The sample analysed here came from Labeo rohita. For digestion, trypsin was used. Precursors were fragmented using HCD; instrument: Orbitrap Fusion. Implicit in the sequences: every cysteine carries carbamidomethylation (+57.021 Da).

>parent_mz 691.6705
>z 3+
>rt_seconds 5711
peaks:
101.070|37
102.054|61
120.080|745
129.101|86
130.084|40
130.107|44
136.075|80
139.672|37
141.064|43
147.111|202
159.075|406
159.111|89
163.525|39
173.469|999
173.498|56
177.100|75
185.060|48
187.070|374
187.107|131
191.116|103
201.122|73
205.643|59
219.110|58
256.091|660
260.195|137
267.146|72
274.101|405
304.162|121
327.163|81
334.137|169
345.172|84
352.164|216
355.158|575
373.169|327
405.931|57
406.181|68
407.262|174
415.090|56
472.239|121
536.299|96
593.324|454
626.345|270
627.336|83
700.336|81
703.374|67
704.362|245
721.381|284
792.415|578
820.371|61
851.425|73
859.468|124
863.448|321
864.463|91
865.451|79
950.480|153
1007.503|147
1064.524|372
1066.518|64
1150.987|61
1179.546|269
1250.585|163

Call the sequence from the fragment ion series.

For precursor m/z 691.6705 and charge 3+: neutral mass 2071.990 Da.

y series, C-terminal residue first, counted from water plus a proton (19.018):
y1 147.111: +128.093 = K
y2 260.195: +113.084 = L/I
y3 407.262: +147.067 = F
y4 536.299: +129.037 = E
y5 593.324: +57.025 = G
y6 721.381: +128.057 = Q
y7 792.415: +71.034 = A
y8 863.448: +71.033 = A
y9 950.480: +87.032 = S
y10 1007.503: +57.023 = G
y11 1064.524: +57.021 = G
y12 1179.546: +115.022 = D
y13 1250.585: +71.039 = A
From the end of the y ladder to the whole peptide (MH+): 822.41 = a gap, not read here

b series (read from the N-terminus; start 1.007, a proton):
b? 187.070: +186.063 = a gap that fits W, or A + D, or E + G (order open)
b? 274.101: +87.031 = S
b? 373.169: +99.068 = V
b? 472.239: +99.070 = V

Across the two ladders, b 472.239 to the complement of y 1250.585: 351.18 = a gap, not read here

So far the sequence reads [gap 186.063]SVV[gap 351.18]ADGGSAAQGEFLK, with masses in place of the unread parts. I and L are not distinguished.

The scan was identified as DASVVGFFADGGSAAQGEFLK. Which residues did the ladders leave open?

- DA: calculated 186.064, observed 186.063
- GFF: calculated 351.158, observed 351.18
Calculated mass 2071.985 Da; observed 2071.990 Da.

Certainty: 99%
Ion assignments: 101.070 = imm. Q | 102.054 = imm. E | 120.080 = imm. F | 129.101 = y1-H2O | 130.084 = y1-NH3 | 147.111 = y1 | 159.075 = a2 | 159.111 = int SV-CO | 187.070 = b2 | 187.107 = int SV | 191.116 = int FA-CO | 219.110 = int FA | 256.091 = b3-H2O | 260.195 = y2 | 274.101 = b3 | 304.162 = int VGF | 334.137 = int FAD | 345.172 = a4 | 352.164 = int GFF | 355.158 = b4-H2O | 373.169 = b4 | 407.262 = y3 | 472.239 = b5 | 536.299 = y4 | 593.324 = y5 | 703.374 = y6-H2O | 704.362 = y6-NH3 | 721.381 = y6 | 792.415 = y7 | 863.448 = y8 | 950.480 = y9 | 1007.503 = y10 | 1064.524 = y11 | 1179.546 = y12 | 1250.585 = y13